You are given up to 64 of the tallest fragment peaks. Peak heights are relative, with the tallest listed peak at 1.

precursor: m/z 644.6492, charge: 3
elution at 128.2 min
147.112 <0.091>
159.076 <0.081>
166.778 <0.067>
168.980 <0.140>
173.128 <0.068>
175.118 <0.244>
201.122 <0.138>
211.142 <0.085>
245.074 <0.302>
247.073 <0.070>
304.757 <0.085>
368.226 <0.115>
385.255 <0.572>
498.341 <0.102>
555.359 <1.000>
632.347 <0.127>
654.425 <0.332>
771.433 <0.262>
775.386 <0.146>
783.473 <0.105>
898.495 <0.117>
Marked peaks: 159.08 -> b2+, 173.13 -> int(LS-CO), 175.12 -> y1+, 201.12 -> int(LS), 211.14 -> int(IP), 245.07 -> int(DE), 247.07 -> int(MD), 368.23 -> y3-NH3+, 385.26 -> y3+, 498.34 -> y4+, 555.36 -> y5+, 654.43 -> y6+, 783.47 -> y7+, 898.50 -> y8+
Putative peptide: SAQDLSDVSMDEVGIPLR (confidence 90%)
Chemical formula: C80H134N22O31S; Theoretical neutral mass: 1930.9306 Da; Residues the ladder does not order: S1-A2, Q3-M10, P16-L17

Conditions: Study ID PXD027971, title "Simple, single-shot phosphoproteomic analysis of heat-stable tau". Species listed for the study: Macaca mulatta and Rattus norvegicus. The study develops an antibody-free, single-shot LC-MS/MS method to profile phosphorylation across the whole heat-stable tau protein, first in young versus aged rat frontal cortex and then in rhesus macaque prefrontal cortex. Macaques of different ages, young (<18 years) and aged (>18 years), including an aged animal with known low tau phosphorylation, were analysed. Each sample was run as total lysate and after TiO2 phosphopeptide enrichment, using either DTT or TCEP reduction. Experimental condition: material: dorsolateral prefrontal cortex; time: 19.5 years of age; age group: aged, low tau phosphorylation; extract: heat-stable fraction, total lysate (unenriched). Proteins were digested with trypsin. The instrument was Q Exactive.